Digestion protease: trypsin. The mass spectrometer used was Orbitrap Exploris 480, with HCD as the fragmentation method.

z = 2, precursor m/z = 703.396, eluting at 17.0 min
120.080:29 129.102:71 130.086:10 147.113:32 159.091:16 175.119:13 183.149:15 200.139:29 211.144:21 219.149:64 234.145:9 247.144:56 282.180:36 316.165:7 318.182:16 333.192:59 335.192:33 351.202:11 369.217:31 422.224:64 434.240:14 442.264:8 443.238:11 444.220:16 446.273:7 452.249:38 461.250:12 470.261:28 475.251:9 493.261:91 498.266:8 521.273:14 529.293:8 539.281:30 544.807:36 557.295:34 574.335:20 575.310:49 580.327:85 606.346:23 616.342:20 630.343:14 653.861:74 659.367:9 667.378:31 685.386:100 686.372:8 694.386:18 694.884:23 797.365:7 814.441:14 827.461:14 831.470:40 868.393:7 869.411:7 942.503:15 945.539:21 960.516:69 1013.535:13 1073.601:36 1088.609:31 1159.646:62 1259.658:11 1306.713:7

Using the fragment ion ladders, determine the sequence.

The precursor is at m/z 703.396, its charge is 2+, and its neutral mass is 1404.777 Da.

From the C-terminus, the y series, with water plus one proton (19.018) as its origin:
y1 147.113: +128.095 = K
y2 333.192: +186.079 = W
y3 461.250: +128.058 = Q
y4 574.335: +113.085 = L/I
y6 831.470: +257.135 = a gap that could be A + W, or E + K, or R + T
y7 960.516: +129.046 = E
y8 1088.609: +128.093 = K
y9 1159.646: +71.037 = A
y10 1306.713: +147.067 = F
Whole peptide (MH+) minus the last y ion: 99.07 = V

The b ions, taken from the N-terminus, build up from a proton (1.007):
b2 247.144: +246.137 = a gap that could be F + V
b3 318.182: +71.038 = A
b4 446.273: +128.091 = K
b? 945.539: +499.266 = an unassigned stretch
b? 1073.601: +128.062 = Q
What is left from the last b ion to MH+ less water: 314.17 = a gap that could be K + W

The steps fix VFAKE(257.135 Da)LQWK, where a mass stands for residues that they leave open. Each L may be isoleucine.

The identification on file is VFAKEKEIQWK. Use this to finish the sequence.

The gap of 257.135 is KE, calculated 257.138.
Its calculated mass is 1404.777 Da, and the precursor gives 1404.777.

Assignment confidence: 0.99
Annotated peaks: 147.113 (y1); 333.192 (y2); 461.250 (y3); 574.335 (y4); 831.470 (y6); 960.516 (y7); 1088.609 (y8); 544.807 (y8^2); 1159.646 (y9); 580.327 (y9^2); 1306.713 (y10); 653.861 (y10^2); 247.144 (b2); 318.182 (b3); 446.273 (b4); 945.539 (b8); 1073.601 (b9); 630.343 (b10^2); 129.102 (y1-H2O); 130.086 (y1-NH3); 316.165 (y2-NH3); 443.238 (y3-H2O); 444.220 (y3-NH3); 942.503 (y7-H2O); 814.441 (b7-H2O); 219.149 (a2); 694.386 (p-H2O^2); 694.884 (p-NH3^2); 200.139 (AK internal); 120.080 (imm(F)); 159.091 (imm(W))